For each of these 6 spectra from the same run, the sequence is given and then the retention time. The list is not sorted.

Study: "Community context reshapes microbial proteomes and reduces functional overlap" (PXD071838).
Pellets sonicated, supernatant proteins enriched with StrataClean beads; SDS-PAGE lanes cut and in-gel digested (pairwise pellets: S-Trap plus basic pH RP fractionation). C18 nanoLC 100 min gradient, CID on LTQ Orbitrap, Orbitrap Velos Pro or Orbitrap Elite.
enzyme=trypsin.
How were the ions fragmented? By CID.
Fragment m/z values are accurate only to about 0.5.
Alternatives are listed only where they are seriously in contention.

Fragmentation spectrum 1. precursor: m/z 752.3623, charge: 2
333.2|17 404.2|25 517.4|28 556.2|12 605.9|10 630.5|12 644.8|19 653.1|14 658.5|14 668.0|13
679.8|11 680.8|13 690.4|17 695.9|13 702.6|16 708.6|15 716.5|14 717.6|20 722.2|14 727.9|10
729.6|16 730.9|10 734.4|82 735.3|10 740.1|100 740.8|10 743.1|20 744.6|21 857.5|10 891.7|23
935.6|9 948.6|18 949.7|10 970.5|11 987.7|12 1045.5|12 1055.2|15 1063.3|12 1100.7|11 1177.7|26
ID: YYNDGFNILATGR (prob. 99%)
Peak identities: 333.2 [y3]; 404.2 [y4]; 517.4 [y5]; 556.2 [b4]; 630.5 [y6]; 744.6 [y7]; 857.5 [b7-NH3]; 891.7 [y8]; 948.6 [y9]; 949.7 [y9 13C]; 970.5 [b8-NH3]; 1100.7 [b9]; 1177.7 [y11]
RT: 61.8 min

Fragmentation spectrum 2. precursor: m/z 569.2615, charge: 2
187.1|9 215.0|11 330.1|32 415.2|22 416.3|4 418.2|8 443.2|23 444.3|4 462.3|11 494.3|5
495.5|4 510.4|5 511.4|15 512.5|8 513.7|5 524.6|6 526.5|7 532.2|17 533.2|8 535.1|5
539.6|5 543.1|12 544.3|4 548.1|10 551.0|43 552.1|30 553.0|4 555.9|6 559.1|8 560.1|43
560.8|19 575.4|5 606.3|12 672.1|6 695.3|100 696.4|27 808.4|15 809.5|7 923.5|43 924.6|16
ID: DVDIYNNER (prob. 99%)
Peak identities: 187.1 [a2]; 215.0 [b2]; 330.1 [b3]; 418.2 [y3]; 443.2 [b4]; 444.3 [b4 13C]; 462.3 [y7 2+]; 532.2 [y4]; 560.1 [prec-H2O 2+]; 606.3 [b5]; 695.3 [y5]; 696.4 [y5 13C]; 808.4 [y6]; 809.5 [y6 13C]; 923.5 [y7]; 924.6 [y7 13C]
RT: 35.2 min

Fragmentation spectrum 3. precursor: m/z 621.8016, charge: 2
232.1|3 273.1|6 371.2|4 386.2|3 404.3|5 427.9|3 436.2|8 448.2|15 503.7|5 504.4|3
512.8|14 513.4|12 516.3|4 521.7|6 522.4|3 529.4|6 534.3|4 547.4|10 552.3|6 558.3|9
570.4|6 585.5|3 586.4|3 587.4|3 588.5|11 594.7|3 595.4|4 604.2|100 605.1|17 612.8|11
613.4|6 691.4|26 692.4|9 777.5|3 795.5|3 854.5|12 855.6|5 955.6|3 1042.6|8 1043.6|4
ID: ISSTYSGVTDGR (prob. 99%)
Peak identities: 232.1 [y2]; 371.2 [b4-H2O]; 427.9 [y8 2+]; 448.2 [y4]; 512.8 [y10-H2O 2+]; 529.4 [y5-H2O]; 534.3 [b5-H2O]; 547.4 [y5]; 552.3 [b5]; 586.4 [y6-H2O]; 604.2 [y6]; 605.1 [y6 13C]; 612.8 [prec-H2O 2+]; 691.4 [y7]; 692.4 [y7 13C]; 777.5 [b8-H2O]; 795.5 [b8]; 854.5 [y8]; 855.6 [y8 13C]; 955.6 [y9]; 1042.6 [y10]; 1043.6 [y10 13C]
RT: 27.9 min

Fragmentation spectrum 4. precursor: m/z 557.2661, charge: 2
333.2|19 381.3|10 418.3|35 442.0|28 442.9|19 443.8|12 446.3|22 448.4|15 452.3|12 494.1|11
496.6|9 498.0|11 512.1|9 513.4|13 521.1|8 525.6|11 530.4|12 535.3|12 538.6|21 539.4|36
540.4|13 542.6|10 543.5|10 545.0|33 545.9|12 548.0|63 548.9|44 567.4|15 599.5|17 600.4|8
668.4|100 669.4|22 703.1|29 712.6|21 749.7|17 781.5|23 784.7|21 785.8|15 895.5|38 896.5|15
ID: FANITDASM(ox)K (prob. 99%)
Peak identities: 333.2 [b3]; 381.3 [y3]; 446.3 [b4]; 448.4 [y8 2+]; 452.3 [y4]; 530.4 [b5-NH3]; 548.0 [prec-H2O 2+]; 567.4 [y5]; 668.4 [y6]; 669.4 [y6 13C]; 781.5 [y7]; 895.5 [y8]; 896.5 [y8 13C]
RT: 31.9 min

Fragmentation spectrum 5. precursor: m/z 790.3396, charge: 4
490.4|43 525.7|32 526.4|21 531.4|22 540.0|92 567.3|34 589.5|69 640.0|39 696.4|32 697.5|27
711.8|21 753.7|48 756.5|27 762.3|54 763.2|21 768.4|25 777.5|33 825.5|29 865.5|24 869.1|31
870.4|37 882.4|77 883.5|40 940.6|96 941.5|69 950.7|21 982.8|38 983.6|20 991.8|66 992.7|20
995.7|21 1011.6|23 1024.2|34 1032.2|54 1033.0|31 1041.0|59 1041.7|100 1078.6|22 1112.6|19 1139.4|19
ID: VDHTDAENPVVTDEITYM(ox)TADEEDNYR (prob. 99%)
Peak identities: 490.4 [b9 2+]; 540.0 [b10 2+]; 567.3 [y4]; 589.5 [b11 2+]; 640.0 [b12 2+]; 696.4 [y5]; 711.8 [y11 2+]; 762.3 [b14 2+ or y12 2+]; 768.4 [b7]; 825.5 [y6]; 865.5 [b8-NH3]; 869.1 [b16 2+]; 882.4 [b8]; 940.6 [y7]; 941.5 [y7 13C]; 950.7 [b17 2+]; 991.8 [y16 2+]; 1011.6 [y8]; 1024.2 [b18 2+]; 1041.0 [y17 2+]; 1078.6 [b10]; 1112.6 [y9]; 1139.4 [y19 2+]
RT: 54.6 min

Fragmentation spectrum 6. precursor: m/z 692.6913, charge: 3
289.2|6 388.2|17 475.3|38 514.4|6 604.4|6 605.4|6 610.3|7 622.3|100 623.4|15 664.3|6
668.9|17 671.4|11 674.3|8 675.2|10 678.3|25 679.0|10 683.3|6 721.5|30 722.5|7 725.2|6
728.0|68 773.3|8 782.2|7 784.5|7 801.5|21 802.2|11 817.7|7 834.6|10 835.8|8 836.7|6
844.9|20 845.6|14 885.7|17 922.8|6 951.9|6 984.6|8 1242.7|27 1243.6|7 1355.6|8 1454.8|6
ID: ITDLAGNVAEEELVFSVNR (prob. 99%)
Peak identities: 289.2 [y2]; 388.2 [y3]; 475.3 [y4]; 514.4 [b5]; 604.4 [y5-H2O]; 605.4 [y5-NH3]; 622.3 [y5]; 623.4 [y5 13C]; 678.3 [b13 2+]; 721.5 [y6]; 722.5 [y6 13C]; 728.0 [b14 2+]; 773.3 [y14-H2O 2+ or y14-NH3 2+]; 782.2 [y14 2+]; 784.5 [b8]; 801.5 [b15 2+]; 834.6 [y7]; 844.9 [b16 2+]; 885.7 [b17-H2O 2+]; 984.6 [b10]; 1242.7 [b12]; 1243.6 [b12 13C]; 1355.6 [b13]; 1454.8 [b14]
RT: 72.5 min